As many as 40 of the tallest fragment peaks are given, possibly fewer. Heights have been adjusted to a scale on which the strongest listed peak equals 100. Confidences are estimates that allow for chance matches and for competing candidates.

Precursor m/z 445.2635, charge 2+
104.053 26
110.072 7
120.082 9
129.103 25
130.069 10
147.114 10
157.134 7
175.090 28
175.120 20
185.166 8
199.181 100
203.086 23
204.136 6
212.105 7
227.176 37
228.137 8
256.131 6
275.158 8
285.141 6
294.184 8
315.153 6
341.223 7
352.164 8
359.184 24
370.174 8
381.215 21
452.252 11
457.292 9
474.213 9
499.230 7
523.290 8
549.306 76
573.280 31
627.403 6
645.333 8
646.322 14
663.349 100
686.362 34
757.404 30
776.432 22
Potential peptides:
1) LLNPASFK (99%)
Calculated mass: 888.5069 Da
Cleavages seen: 7 of 7
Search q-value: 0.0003
Interpreted peaks: 147.114 [y1], 294.184 [y2], 381.215 [y3], 452.252 [y4], 549.306 [y5], 275.158 [y5++], 663.349 [y6], 776.432 [y7], 227.176 [b2], 341.223 [b3], 129.103 [y1-H2O], 645.333 [y6-H2O], 646.322 [y6-NH3], 199.181 [a2], 212.105 [NP internal], 228.137 [LN internal], 256.131 [PAS internal], 370.174 [NPAS internal], 120.082 [imm F]

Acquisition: Sample details: material: cells; genotype: wild type; treatment: electron donor: methanol; dose: 20 mM; medium: sulfate basal medium with cobalt and vitamin B12; time: mid-exponential phase. The peptides come from proteins digested with trypsin. Fragmentation by HCD; spectra measured on Orbitrap Exploris 480.